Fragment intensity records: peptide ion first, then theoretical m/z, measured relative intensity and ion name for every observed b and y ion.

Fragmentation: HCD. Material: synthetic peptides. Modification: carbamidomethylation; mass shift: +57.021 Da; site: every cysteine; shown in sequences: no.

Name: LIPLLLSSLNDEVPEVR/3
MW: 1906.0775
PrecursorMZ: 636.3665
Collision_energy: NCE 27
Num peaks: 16
175.119 6 y1
227.175 18 b2
250.645 25 y4++
274.187 8 y2
324.228 15 b3
437.312 13 b4
479.235 5 y8++
500.283 100 y4
550.396 10 b5
599.351 15 y5
663.480 5 b6
728.394 12 y6
840.962 14 y15++
843.421 15 y7
957.464 14 y8
1244.612 5 y11

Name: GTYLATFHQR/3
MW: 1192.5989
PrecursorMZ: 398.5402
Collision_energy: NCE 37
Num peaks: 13
159.076 25 b2
175.119 50 y1
220.622 55 y3++
294.156 25 y4++
303.178 55 y2
344.680 25 y5++
380.198 20 y6++
436.741 2 y7++
440.236 100 y3
587.305 70 y4
688.353 70 y5
759.390 87 y6
872.474 11 y7

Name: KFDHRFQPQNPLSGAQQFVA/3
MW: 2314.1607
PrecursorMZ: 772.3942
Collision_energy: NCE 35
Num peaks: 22
189.123 29 y2
276.171 3 b2
336.192 3 y3
391.198 22 b3
480.246 9 b7++
528.257 3 b4
528.772 3 b8++
592.802 12 b9++
649.823 100 b10++
684.358 10 b5
698.349 15 b11++
754.891 46 b12++
798.408 29 b13++
826.918 47 b14++
831.426 7 b6
862.437 63 b15++
926.466 50 b16++
959.485 24 b7
990.495 40 b17++
1064.030 10 b18++
1184.596 4 b9
1298.639 8 b10

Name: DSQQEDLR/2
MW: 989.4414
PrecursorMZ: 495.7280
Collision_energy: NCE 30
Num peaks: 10
175.119 22 y1
203.066 23 b2
288.203 74 y2
331.125 2 b3
394.698 6 y6++
403.230 28 y3
459.183 5 b4
532.273 52 y4
660.331 100 y5
788.390 26 y6

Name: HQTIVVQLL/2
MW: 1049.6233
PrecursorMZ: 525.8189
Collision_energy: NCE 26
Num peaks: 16
132.102 12 y1
245.186 36 y2
266.125 5 b2
290.166 7 b5++
339.700 35 b6++
367.172 2 b3
373.245 5 y3
403.730 22 b7++
460.272 8 b8++
472.313 1 y4
480.257 9 b4
571.381 1 y5
579.325 61 b5
678.393 41 b6
806.452 100 b7
919.536 12 b8

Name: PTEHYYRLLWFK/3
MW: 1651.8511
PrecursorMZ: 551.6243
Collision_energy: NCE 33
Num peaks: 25
147.113 56 y1
199.108 17 b2
294.181 47 y2
328.150 4 b3
465.209 5 b4
474.222 17 b7++
480.261 18 y3
513.300 3 y7++
530.764 25 b8++
587.306 47 b9++
593.345 4 y4
594.832 20 y8++
628.273 2 b5
663.361 62 y9++
680.346 27 b10++
706.429 4 y5
727.883 51 y10++
753.880 13 b11++
778.406 100 y11++
862.530 5 y6
1025.593 11 y7
1173.605 9 b9
1188.656 20 y8
1325.715 4 y9
1359.684 4 b10